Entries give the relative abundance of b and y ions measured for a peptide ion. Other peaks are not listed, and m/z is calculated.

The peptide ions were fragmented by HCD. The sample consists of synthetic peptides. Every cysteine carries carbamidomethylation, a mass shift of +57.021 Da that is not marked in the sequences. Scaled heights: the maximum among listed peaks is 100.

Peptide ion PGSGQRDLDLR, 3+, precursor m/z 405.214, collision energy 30
155.08=7 = b2
175.12=20 = y1
288.20=100 = y2
403.23=2 = y3
463.72=5 = b9(2+)
486.76=1 = y8(2+)
516.31=3 = y4
530.28=12 = y9(2+)
558.79=56 = y10(2+)
631.34=1 = y5

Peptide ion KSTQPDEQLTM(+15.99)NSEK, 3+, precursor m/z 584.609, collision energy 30
147.11=18 = y1
363.16=15 = y6(2+)
393.69=14 = b7(2+)
419.70=8 = y7(2+)
445.24=41 = b4
457.71=8 = b8(2+)
477.23=25 = y4
514.26=11 = b9(2+)
624.27=31 = y5
654.29=28 = y11(2+)
657.32=23 = b6
725.31=100 = y6
786.36=35 = b7
838.40=44 = y7
914.42=51 = b8
966.46=20 = y8

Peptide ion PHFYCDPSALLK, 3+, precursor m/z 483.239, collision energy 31
147.11=32 = y1
187.14=9 = y3(2+)
235.12=75 = b2
260.20=19 = y2
273.13=3 = b4(2+)
314.71=53 = y6(2+)
353.14=6 = b5(2+)
372.22=2 = y7(2+)
373.28=7 = y3
382.19=31 = b3
410.66=10 = b6(2+)
444.32=15 = y4
452.23=2 = y8(2+)
531.35=34 = y5
545.25=28 = b4
628.40=100 = y6
743.43=14 = y7
820.31=22 = b6
903.46=2 = y8

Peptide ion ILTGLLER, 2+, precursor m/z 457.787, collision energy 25
175.12=3 = y1
227.18=42 = b2
265.67=1 = y4(2+)
294.18=1 = y5(2+)
304.16=2 = y2
328.22=4 = b3
344.70=6 = y6(2+)
385.24=2 = b4
401.25=2 = y7(2+)
417.25=8 = y3
498.33=1 = b5
530.33=4 = y4
587.35=18 = y5
611.41=1 = b6
688.40=100 = y6
740.46=1 = b7
801.48=12 = y7

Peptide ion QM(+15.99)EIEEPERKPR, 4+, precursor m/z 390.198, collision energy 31
136.59=1 = y2(2+)
175.12=6 = y1
186.13=1 = y4(3+)
261.49=10 = y6(3+)
272.17=5 = y2
276.10=4 = b2
278.69=8 = y4(2+)
343.21=11 = y5(2+)
385.22=1 = y9(3+)
391.74=100 = y6(2+)
400.27=3 = y3
405.14=9 = b3
456.26=22 = y7(2+)
518.23=7 = b4
520.78=23 = y8(2+)
556.37=1 = y4
577.32=1 = y9(2+)
641.84=1 = y10(2+)
647.27=3 = b5